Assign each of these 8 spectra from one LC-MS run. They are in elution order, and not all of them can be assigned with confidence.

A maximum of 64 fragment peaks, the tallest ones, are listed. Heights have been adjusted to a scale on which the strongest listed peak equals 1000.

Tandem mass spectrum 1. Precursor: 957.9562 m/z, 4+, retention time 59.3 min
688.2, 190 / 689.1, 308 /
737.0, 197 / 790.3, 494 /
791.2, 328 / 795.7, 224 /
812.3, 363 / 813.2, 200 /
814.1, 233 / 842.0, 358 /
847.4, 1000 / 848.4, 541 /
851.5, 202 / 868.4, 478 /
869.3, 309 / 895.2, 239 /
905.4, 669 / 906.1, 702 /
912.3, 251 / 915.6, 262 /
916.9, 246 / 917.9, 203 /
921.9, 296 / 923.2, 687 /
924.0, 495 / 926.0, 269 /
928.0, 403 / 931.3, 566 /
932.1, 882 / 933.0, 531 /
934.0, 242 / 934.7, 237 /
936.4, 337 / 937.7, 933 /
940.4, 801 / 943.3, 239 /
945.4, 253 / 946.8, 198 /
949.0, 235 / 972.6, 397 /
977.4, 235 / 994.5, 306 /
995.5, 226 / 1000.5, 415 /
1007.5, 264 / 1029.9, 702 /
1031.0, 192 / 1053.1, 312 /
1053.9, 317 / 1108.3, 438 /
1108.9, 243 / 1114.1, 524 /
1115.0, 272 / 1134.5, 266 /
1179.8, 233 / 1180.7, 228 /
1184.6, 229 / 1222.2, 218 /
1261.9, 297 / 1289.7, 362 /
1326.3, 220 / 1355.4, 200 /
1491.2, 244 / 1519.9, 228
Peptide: SGGASEPLLPHQPSLETQLYC(cam)GQAEGGSEGPSTSGTLK as its M+1 isotope
How sure: 75%
Next best: SGGASEPLLPHQPSLETQ(deam)LYC(cam)GQAEGGSEGPSTSGTLK 5%
Peaks accounted for, assuming the first:
688.2, 190 [?] / 689.1, 308 [?] /
737.0, 197 [?] / 790.3, 494 [y8] /
791.2, 328 [y8 isotope] / 795.7, 224 [?] /
812.3, 363 [b9] / 813.2, 200 [b9 isotope] /
814.1, 233 [?] / 842.0, 358 [?] /
847.4, 1000 [y9] / 848.4, 541 [y9 isotope] /
851.5, 202 [b17 2+] / 868.4, 478 [?] /
869.3, 309 [?] / 895.2, 239 [?] /
905.4, 669 [?] / 906.1, 702 [?] /
912.3, 251 [?] / 915.6, 262 [b18 2+] /
916.9, 246 [?] / 917.9, 203 [?] /
921.9, 296 [?] / 923.2, 687 [?] /
924.0, 495 [?] / 926.0, 269 [?] /
928.0, 403 [?] / 931.3, 566 [?] /
932.1, 882 [?] / 933.0, 531 [?] /
934.0, 242 [?] / 934.7, 237 [?] /
936.4, 337 [?] / 937.7, 933 [?] /
940.4, 801 [?] / 943.3, 239 [y19 2+] /
945.4, 253 [?] / 946.8, 198 [?] /
949.0, 235 [?] / 972.6, 397 [?] /
977.4, 235 [?] / 994.5, 306 [?] /
995.5, 226 [?] / 1000.5, 415 [?] /
1007.5, 264 [?] / 1029.9, 702 [?] /
1031.0, 192 [?] / 1053.1, 312 [?] /
1053.9, 317 [b20 2+] / 1108.3, 438 [?] /
1108.9, 243 [?] / 1114.1, 524 [?] /
1115.0, 272 [?] / 1134.5, 266 [?] /
1179.8, 233 [?] / 1180.7, 228 [?] /
1184.6, 229 [?] / 1222.2, 218 [?] /
1261.9, 297 [b24 2+] / 1289.7, 362 [?] /
1326.3, 220 [b25 2+] / 1355.4, 200 [?] /
1491.2, 244 [b29 2+] / 1519.9, 228 [b30 2+]

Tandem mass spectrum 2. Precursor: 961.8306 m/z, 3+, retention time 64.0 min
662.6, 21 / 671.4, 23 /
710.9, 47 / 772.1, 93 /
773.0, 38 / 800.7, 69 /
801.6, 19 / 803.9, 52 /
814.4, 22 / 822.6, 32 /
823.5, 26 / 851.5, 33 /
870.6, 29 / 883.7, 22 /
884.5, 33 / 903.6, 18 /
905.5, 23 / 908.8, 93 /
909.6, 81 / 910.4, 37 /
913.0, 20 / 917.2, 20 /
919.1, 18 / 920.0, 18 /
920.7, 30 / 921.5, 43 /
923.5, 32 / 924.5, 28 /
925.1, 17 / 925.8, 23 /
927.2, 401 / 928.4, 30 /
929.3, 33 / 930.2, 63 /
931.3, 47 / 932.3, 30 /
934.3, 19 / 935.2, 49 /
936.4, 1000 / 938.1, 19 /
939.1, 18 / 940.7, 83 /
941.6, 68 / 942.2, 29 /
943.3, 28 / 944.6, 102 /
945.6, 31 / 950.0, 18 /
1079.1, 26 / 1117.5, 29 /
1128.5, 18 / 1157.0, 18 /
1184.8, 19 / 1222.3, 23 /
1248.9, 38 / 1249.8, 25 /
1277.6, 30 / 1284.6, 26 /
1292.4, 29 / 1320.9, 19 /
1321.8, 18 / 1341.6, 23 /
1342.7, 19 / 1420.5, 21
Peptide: FTHLGH(cam)ILTYTPQNNEFQLQLSPK
How sure: 15%
Next best: (cam)-FTHLGHILTYTPQNNEFQLQLSPK 10%; FTH(cam)LGHILTYTPQNNEFQLQLSPK 5%
These differ only in where the modification sits.
Peaks accounted for, assuming the first:
662.6, 21 [?] / 671.4, 23 [?] /
710.9, 47 [?] / 772.1, 93 [y13 2+] /
773.0, 38 [?] / 800.7, 69 [?] /
801.6, 19 [?] / 803.9, 52 [?] /
814.4, 22 [?] / 822.6, 32 [y14 2+] /
823.5, 26 [?] / 851.5, 33 [?] /
870.6, 29 [?] / 883.7, 22 [?] /
884.5, 33 [?] / 903.6, 18 [?] /
905.5, 23 [?] / 908.8, 93 [?] /
909.6, 81 [?] / 910.4, 37 [?] /
913.0, 20 [?] / 917.2, 20 [?] /
919.1, 18 [?] / 920.0, 18 [?] /
920.7, 30 [?] / 921.5, 43 [?] /
923.5, 32 [?] / 924.5, 28 [?] /
925.1, 17 [?] / 925.8, 23 [?] /
927.2, 401 [?] / 928.4, 30 [?] /
929.3, 33 [?] / 930.2, 63 [?] /
931.3, 47 [?] / 932.3, 30 [?] /
934.3, 19 [?] / 935.2, 49 [?] /
936.4, 1000 [?] / 938.1, 19 [?] /
939.1, 18 [?] / 940.7, 83 [?] /
941.6, 68 [?] / 942.2, 29 [?] /
943.3, 28 [?] / 944.6, 102 [?] /
945.6, 31 [?] / 950.0, 18 [?] /
1079.1, 26 [?] / 1117.5, 29 [?] /
1128.5, 18 [?] / 1157.0, 18 [?] /
1184.8, 19 [?] / 1222.3, 23 [?] /
1248.9, 38 [?] / 1249.8, 25 [?] /
1277.6, 30 [?] / 1284.6, 26 [?] /
1292.4, 29 [?] / 1320.9, 19 [?] /
1321.8, 18 [?] / 1341.6, 23 [b11] /
1342.7, 19 [b11 isotope] / 1420.5, 21 [?]

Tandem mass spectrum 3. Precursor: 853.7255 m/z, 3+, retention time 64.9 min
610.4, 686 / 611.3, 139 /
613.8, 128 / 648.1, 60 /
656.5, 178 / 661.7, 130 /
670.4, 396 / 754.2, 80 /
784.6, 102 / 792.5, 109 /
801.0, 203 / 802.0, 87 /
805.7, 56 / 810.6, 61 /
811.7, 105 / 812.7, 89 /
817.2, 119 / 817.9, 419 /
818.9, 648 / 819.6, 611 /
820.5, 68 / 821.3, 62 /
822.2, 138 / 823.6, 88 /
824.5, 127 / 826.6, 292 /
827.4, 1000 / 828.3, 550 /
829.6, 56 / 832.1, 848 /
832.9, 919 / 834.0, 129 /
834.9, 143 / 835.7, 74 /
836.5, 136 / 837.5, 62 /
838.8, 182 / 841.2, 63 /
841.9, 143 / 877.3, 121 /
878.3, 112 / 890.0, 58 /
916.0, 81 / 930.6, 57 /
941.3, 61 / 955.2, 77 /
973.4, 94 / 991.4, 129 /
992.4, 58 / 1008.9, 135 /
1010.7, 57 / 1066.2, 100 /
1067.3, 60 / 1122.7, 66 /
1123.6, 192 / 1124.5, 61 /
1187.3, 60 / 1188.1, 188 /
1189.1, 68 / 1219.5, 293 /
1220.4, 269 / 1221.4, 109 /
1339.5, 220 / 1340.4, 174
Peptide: ALENDADC(cam)SHLLPMN(deam)PNDGSLFK
How sure: 60%
Next best: ALENDADC(cam)SHLLPMNPN(deam)DGSLFK 5%
These differ only in where the modification sits.
Peaks accounted for, assuming the first:
610.4, 686 [y11 2+] / 611.3, 139 [?] /
613.8, 128 [b11 2+] / 648.1, 60 [?] /
656.5, 178 [?] / 661.7, 130 [?] /
670.4, 396 [b12 2+] / 754.2, 80 [?] /
784.6, 102 [b14 2+] / 792.5, 109 [y14 2+ or y21 3+] /
801.0, 203 [?] / 802.0, 87 [?] /
805.7, 56 [?] / 810.6, 61 [?] /
811.7, 105 [?] / 812.7, 89 [?] /
817.2, 119 [?] / 817.9, 419 [?] /
818.9, 648 [?] / 819.6, 611 [?] /
820.5, 68 [?] / 821.3, 62 [?] /
822.2, 138 [?] / 823.6, 88 [?] /
824.5, 127 [?] / 826.6, 292 [?] /
827.4, 1000 [?] / 828.3, 550 [?] /
829.6, 56 [?] / 832.1, 848 [?] /
832.9, 919 [b15-H2O 2+] / 834.0, 129 [?] /
834.9, 143 [?] / 835.7, 74 [?] /
836.5, 136 [?] / 837.5, 62 [?] /
838.8, 182 [?] / 841.2, 63 [?] /
841.9, 143 [b15 2+] / 877.3, 121 [y8] /
878.3, 112 [?] / 890.0, 58 [?] /
916.0, 81 [y16 2+] / 930.6, 57 [?] /
941.3, 61 [?] / 955.2, 77 [?] /
973.4, 94 [y17 2+] / 991.4, 129 [?] /
992.4, 58 [?] / 1008.9, 135 [y18 2+] /
1010.7, 57 [?] / 1066.2, 100 [?] /
1067.3, 60 [?] / 1122.7, 66 [?] /
1123.6, 192 [y20 2+ or y10] / 1124.5, 61 [?] /
1187.3, 60 [?] / 1188.1, 188 [y21 2+] /
1189.1, 68 [?] / 1219.5, 293 [?] /
1220.4, 269 [?] / 1221.4, 109 [?] /
1339.5, 220 [b12] / 1340.4, 174 [b12 isotope]

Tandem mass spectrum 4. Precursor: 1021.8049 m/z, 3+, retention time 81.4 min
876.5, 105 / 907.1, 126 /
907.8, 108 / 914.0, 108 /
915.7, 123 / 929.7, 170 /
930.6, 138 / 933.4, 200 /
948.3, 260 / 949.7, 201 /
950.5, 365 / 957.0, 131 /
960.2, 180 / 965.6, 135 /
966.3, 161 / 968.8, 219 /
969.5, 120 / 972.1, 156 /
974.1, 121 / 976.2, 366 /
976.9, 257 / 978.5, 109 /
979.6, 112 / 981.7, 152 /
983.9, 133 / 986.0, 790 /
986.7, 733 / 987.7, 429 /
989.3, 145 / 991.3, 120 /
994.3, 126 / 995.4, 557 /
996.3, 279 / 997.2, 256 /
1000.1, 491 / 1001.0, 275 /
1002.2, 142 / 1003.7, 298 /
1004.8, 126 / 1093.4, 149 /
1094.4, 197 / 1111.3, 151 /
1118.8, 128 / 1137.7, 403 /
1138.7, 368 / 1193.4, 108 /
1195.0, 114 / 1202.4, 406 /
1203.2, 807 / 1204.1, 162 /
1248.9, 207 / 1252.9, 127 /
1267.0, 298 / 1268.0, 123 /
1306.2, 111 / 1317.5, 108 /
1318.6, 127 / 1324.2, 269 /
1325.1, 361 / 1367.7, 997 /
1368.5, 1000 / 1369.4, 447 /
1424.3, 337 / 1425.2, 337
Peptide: TNISDEESEQATEM(ox)LVHNAQNLMQSVK as its M+1 isotope
How sure: 50%
Next best: TNISDEESEQATEM(ox)LVHNAQN(deam)LMQSVK 5%; TN(deam)ISDEESEQATEM(ox)LVHNAQNLMQSVK 5%
Peaks accounted for, assuming the first:
876.5, 105 [b8] / 907.1, 126 [?] /
907.8, 108 [?] / 914.0, 108 [?] /
915.7, 123 [?] / 929.7, 170 [?] /
930.6, 138 [?] / 933.4, 200 [?] /
948.3, 260 [?] / 949.7, 201 [?] /
950.5, 365 [?] / 957.0, 131 [?] /
960.2, 180 [?] / 965.6, 135 [y17 2+] /
966.3, 161 [?] / 968.8, 219 [?] /
969.5, 120 [?] / 972.1, 156 [?] /
974.1, 121 [?] / 976.2, 366 [?] /
976.9, 257 [?] / 978.5, 109 [?] /
979.6, 112 [?] / 981.7, 152 [?] /
983.9, 133 [?] / 986.0, 790 [?] /
986.7, 733 [?] / 987.7, 429 [?] /
989.3, 145 [?] / 991.3, 120 [?] /
994.3, 126 [?] / 995.4, 557 [?] /
996.3, 279 [?] / 997.2, 256 [?] /
1000.1, 491 [?] / 1001.0, 275 [?] /
1002.2, 142 [?] / 1003.7, 298 [?] /
1004.8, 126 [?] / 1093.4, 149 [?] /
1094.4, 197 [?] / 1111.3, 151 [?] /
1118.8, 128 [?] / 1137.7, 403 [y20 2+] /
1138.7, 368 [?] / 1193.4, 108 [?] /
1195.0, 114 [?] / 1202.4, 406 [y21 2+] /
1203.2, 807 [?] / 1204.1, 162 [?] /
1248.9, 207 [?] / 1252.9, 127 [?] /
1267.0, 298 [?] / 1268.0, 123 [?] /
1306.2, 111 [?] / 1317.5, 108 [?] /
1318.6, 127 [?] / 1324.2, 269 [y23 2+] /
1325.1, 361 [?] / 1367.7, 997 [y24 2+] /
1368.5, 1000 [y12] / 1369.4, 447 [y12 isotope] /
1424.3, 337 [y25 2+] / 1425.2, 337 [?]

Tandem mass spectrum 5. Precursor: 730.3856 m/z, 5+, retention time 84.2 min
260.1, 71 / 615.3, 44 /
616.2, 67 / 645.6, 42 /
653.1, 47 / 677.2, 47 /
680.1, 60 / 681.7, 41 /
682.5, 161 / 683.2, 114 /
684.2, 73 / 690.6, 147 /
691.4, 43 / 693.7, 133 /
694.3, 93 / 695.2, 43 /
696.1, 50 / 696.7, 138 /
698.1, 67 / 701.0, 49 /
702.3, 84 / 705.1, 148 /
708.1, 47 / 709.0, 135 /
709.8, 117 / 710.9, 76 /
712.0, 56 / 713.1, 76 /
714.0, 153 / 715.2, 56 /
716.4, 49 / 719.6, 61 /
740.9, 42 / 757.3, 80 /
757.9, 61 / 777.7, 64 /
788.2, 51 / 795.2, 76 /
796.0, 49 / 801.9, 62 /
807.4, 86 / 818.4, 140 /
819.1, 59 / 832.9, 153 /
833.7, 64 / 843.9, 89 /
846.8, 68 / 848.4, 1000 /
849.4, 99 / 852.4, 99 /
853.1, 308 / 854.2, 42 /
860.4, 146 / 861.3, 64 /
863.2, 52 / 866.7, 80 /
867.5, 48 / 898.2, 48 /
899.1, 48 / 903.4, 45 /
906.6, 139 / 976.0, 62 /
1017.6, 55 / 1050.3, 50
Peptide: no peptide assigned

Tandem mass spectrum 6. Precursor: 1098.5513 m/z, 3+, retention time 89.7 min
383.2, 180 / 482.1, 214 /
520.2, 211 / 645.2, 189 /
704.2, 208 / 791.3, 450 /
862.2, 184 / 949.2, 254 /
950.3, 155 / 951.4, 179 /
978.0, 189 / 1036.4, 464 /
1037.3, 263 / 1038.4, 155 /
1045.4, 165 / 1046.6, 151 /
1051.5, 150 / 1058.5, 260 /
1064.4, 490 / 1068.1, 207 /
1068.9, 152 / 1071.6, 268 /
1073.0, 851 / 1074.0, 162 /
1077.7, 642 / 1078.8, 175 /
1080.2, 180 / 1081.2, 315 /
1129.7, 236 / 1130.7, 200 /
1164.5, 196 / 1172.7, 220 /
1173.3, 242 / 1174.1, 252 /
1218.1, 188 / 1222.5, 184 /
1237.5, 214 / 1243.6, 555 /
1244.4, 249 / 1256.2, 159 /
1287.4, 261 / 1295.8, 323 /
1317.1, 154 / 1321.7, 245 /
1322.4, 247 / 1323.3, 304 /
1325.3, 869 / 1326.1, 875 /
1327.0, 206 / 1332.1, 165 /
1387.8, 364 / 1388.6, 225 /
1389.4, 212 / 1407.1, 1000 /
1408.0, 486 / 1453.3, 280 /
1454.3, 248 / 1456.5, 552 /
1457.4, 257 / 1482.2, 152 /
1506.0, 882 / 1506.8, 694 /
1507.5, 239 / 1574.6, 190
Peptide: (cam)-LLVVYPWTQRYFDSFGDLSSASAIMGNAK
How sure: 60%
Peaks accounted for:
383.2, 180 [b3] / 482.1, 214 [b4] /
520.2, 211 [y5] / 645.2, 189 [b5] /
704.2, 208 [y7] / 791.3, 450 [y8] /
862.2, 184 [y9] / 949.2, 254 [y10] /
950.3, 155 [y10 isotope] / 951.4, 179 [?] /
978.0, 189 [b15-H2O 2+] / 1036.4, 464 [y11] /
1037.3, 263 [y11 isotope] / 1038.4, 155 [?] /
1045.4, 165 [?] / 1046.6, 151 [?] /
1051.5, 150 [?] / 1058.5, 260 [?] /
1064.4, 490 [?] / 1068.1, 207 [?] /
1068.9, 152 [?] / 1071.6, 268 [?] /
1073.0, 851 [b17 2+] / 1074.0, 162 [?] /
1077.7, 642 [?] / 1078.8, 175 [?] /
1080.2, 180 [?] / 1081.2, 315 [?] /
1129.7, 236 [b18 2+] / 1130.7, 200 [?] /
1164.5, 196 [?] / 1172.7, 220 [?] /
1173.3, 242 [b19 2+] / 1174.1, 252 [?] /
1218.1, 188 [?] / 1222.5, 184 [?] /
1237.5, 214 [?] / 1243.6, 555 [?] /
1244.4, 249 [?] / 1256.2, 159 [?] /
1287.4, 261 [?] / 1295.8, 323 [b22 2+] /
1317.1, 154 [?] / 1321.7, 245 [y14] /
1322.4, 247 [?] / 1323.3, 304 [?] /
1325.3, 869 [y24 2+] / 1326.1, 875 [?] /
1327.0, 206 [?] / 1332.1, 165 [?] /
1387.8, 364 [b24 2+] / 1388.6, 225 [?] /
1389.4, 212 [?] / 1407.1, 1000 [y25 2+] /
1408.0, 486 [?] / 1453.3, 280 [b25 2+] /
1454.3, 248 [?] / 1456.5, 552 [y26 2+] /
1457.4, 257 [?] / 1482.2, 152 [?] /
1506.0, 882 [y27 2+] / 1506.8, 694 [?] /
1507.5, 239 [?] / 1574.6, 190 [b28 2+]

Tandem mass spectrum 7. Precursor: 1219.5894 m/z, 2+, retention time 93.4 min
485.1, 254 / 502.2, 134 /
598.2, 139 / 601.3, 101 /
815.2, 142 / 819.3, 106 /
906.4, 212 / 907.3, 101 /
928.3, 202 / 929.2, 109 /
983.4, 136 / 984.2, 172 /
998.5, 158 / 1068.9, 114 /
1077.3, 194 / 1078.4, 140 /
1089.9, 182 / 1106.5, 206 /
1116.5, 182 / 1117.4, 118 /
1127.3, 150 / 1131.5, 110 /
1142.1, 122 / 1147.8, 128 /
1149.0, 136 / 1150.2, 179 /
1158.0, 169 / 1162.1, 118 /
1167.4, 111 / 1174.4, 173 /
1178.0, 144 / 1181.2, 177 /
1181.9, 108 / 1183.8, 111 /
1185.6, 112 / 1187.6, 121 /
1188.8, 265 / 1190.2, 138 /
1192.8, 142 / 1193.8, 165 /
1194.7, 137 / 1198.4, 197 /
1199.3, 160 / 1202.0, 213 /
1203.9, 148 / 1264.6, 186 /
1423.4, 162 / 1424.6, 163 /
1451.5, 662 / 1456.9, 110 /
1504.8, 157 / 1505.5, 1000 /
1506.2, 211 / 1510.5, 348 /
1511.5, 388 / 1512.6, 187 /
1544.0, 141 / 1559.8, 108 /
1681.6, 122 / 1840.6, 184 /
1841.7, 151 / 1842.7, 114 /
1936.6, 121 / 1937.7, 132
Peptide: (cam)-DLQAIC(cam)GLSC(cam)DELSSMVLELK
How sure: 70%
Peaks accounted for:
485.1, 254 [b4] / 502.2, 134 [y4] /
598.2, 139 [b5] / 601.3, 101 [y5] /
815.2, 142 [b7] / 819.3, 106 [y7] /
906.4, 212 [y8] / 907.3, 101 [y8 isotope] /
928.3, 202 [b8] / 929.2, 109 [b8 isotope] /
983.4, 136 [?] / 984.2, 172 [?] /
998.5, 158 [b9-NH3] / 1068.9, 114 [?] /
1077.3, 194 [?] / 1078.4, 140 [?] /
1089.9, 182 [?] / 1106.5, 206 [?] /
1116.5, 182 [?] / 1117.4, 118 [?] /
1127.3, 150 [?] / 1131.5, 110 [y10-NH3] /
1142.1, 122 [?] / 1147.8, 128 [?] /
1149.0, 136 [?] / 1150.2, 179 [?] /
1158.0, 169 [?] / 1162.1, 118 [?] /
1167.4, 111 [?] / 1174.4, 173 [?] /
1178.0, 144 [?] / 1181.2, 177 [?] /
1181.9, 108 [?] / 1183.8, 111 [?] /
1185.6, 112 [?] / 1187.6, 121 [?] /
1188.8, 265 [?] / 1190.2, 138 [?] /
1192.8, 142 [?] / 1193.8, 165 [?] /
1194.7, 137 [?] / 1198.4, 197 [?] /
1199.3, 160 [?] / 1202.0, 213 [?] /
1203.9, 148 [?] / 1264.6, 186 [?] /
1423.4, 162 [y12] / 1424.6, 163 [y12 isotope] /
1451.5, 662 [?] / 1456.9, 110 [?] /
1504.8, 157 [?] / 1505.5, 1000 [?] /
1506.2, 211 [?] / 1510.5, 348 [y13] /
1511.5, 388 [y13 isotope] / 1512.6, 187 [?] /
1544.0, 141 [?] / 1559.8, 108 [?] /
1681.6, 122 [?] / 1840.6, 184 [y16] /
1841.7, 151 [y16 isotope] / 1842.7, 114 [?] /
1936.6, 121 [b17] / 1937.7, 132 [b17 isotope]

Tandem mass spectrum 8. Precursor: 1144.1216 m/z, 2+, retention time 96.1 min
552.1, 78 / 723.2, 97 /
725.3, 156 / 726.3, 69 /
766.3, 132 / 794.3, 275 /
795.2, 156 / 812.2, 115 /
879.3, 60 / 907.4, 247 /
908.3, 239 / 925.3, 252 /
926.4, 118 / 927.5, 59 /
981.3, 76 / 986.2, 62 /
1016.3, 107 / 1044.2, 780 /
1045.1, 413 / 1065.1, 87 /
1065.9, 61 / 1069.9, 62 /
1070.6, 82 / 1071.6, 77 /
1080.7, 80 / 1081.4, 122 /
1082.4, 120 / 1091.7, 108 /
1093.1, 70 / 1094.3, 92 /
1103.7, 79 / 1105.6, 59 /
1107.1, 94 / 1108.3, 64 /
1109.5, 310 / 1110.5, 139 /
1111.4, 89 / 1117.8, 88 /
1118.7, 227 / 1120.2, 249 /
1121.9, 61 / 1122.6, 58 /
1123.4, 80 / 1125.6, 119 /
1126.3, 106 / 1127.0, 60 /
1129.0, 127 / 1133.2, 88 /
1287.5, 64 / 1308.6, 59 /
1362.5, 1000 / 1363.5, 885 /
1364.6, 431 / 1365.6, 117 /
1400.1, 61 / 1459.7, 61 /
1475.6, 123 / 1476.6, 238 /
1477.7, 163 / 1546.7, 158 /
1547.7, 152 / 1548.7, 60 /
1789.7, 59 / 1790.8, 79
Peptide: SLPSLGWALPALTTLD(cam)VSFNK
How sure: 30%
Next best: SLPSLGWALPALTTLDVSFNK(cam) 5%
These differ only in where the modification sits.
Peaks accounted for, assuming the first:
552.1, 78 [?] / 723.2, 97 [b7-H2O] /
725.3, 156 [?] / 726.3, 69 [?] /
766.3, 132 [y6] / 794.3, 275 [b8-H2O] /
795.2, 156 [b8-H2O isotope] / 812.2, 115 [b8] /
879.3, 60 [y7] / 907.4, 247 [b9-H2O] /
908.3, 239 [?] / 925.3, 252 [b9] /
926.4, 118 [b9 isotope] / 927.5, 59 [?] /
981.3, 76 [?] / 986.2, 62 [?] /
1016.3, 107 [?] / 1044.2, 780 [y19 2+] /
1045.1, 413 [?] / 1065.1, 87 [?] /
1065.9, 61 [?] / 1069.9, 62 [?] /
1070.6, 82 [?] / 1071.6, 77 [?] /
1080.7, 80 [?] / 1081.4, 122 [y9] /
1082.4, 120 [?] / 1091.7, 108 [y20-H2O 2+] /
1093.1, 70 [?] / 1094.3, 92 [?] /
1103.7, 79 [?] / 1105.6, 59 [?] /
1107.1, 94 [?] / 1108.3, 64 [?] /
1109.5, 310 [?] / 1110.5, 139 [?] /
1111.4, 89 [?] / 1117.8, 88 [?] /
1118.7, 227 [?] / 1120.2, 249 [?] /
1121.9, 61 [?] / 1122.6, 58 [?] /
1123.4, 80 [?] / 1125.6, 119 [?] /
1126.3, 106 [?] / 1127.0, 60 [?] /
1129.0, 127 [?] / 1133.2, 88 [?] /
1287.5, 64 [?] / 1308.6, 59 [?] /
1362.5, 1000 [y12] / 1363.5, 885 [y12 isotope] /
1364.6, 431 [?] / 1365.6, 117 [?] /
1400.1, 61 [?] / 1459.7, 61 [?] /
1475.6, 123 [y13] / 1476.6, 238 [?] /
1477.7, 163 [?] / 1546.7, 158 [y14] /
1547.7, 152 [y14 isotope] / 1548.7, 60 [?] /
1789.7, 59 [y16] / 1790.8, 79 [y16 isotope]

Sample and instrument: The digestion used trypsin. Fragmentation technique: CID. Fragment tolerance: 0.5 m/z.